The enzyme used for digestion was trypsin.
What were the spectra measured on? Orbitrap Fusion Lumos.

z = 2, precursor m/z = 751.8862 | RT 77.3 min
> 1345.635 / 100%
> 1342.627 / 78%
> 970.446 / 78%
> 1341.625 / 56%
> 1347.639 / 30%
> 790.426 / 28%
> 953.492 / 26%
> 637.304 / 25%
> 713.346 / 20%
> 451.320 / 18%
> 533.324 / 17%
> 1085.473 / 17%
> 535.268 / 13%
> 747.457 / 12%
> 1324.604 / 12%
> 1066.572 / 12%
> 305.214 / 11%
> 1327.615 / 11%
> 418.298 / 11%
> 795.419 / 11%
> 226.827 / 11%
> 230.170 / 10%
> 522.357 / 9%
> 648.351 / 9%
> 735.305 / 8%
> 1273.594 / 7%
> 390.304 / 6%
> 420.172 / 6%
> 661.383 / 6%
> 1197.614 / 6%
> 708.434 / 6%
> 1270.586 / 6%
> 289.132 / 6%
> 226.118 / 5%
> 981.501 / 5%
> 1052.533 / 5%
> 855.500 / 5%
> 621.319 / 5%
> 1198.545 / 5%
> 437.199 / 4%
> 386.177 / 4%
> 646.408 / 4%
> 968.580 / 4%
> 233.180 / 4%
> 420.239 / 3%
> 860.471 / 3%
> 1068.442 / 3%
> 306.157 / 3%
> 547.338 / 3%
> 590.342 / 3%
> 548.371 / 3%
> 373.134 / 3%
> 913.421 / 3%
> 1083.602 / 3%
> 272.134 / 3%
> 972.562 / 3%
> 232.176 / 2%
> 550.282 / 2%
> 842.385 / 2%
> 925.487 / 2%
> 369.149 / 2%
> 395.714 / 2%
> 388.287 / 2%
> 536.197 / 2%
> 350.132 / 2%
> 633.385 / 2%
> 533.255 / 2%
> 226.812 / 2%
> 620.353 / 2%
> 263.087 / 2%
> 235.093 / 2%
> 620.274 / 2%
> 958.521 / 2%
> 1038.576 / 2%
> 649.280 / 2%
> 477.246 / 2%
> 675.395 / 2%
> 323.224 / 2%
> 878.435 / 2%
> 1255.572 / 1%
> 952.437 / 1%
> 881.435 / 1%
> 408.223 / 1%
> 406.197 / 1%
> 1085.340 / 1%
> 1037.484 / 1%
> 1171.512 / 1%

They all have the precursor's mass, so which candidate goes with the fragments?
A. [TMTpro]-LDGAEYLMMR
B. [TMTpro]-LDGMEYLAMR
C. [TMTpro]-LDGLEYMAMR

[TMTpro]-LDGAEYLMMR, candidate A.

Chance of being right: 99%
Fragment matches: [(289.132, "y2-NH3"), (305.214, "intact tag"), (306.157, "y2"), (373.134, "int. DGAE"), (390.304, "a1"), (406.197, "int. EYL"), (418.298, "b1"), (420.172, "y3-NH3"), (437.199, "y3"), (533.255, "y4-NH3"), (533.324, "b2"), (550.282, "y4"), (590.342, "b3"), (633.385, "a4"), (661.383, "b4"), (713.346, "y5"), (790.426, "b5"), (842.385, "y6"), (913.421, "y7"), (925.487, "a6"), (952.437, "y8-H2O"), (953.492, "b6"), (970.446, "y8"), (1038.576, "a7"), (1066.572, "b7"), (1068.442, "y9-NH3"), (1085.473, "y9"), (1197.614, "b8")]
Probable co-eluting peptide: [TMTpro]-DDIFWAK[TMTpro], 2+, precursor 751.93. Ions: y1 451.320, y2 522.357, b2 535.268, b3 648.351, y3 708.434, b4 795.419, y4 855.500, b5 981.501, b6 1052.533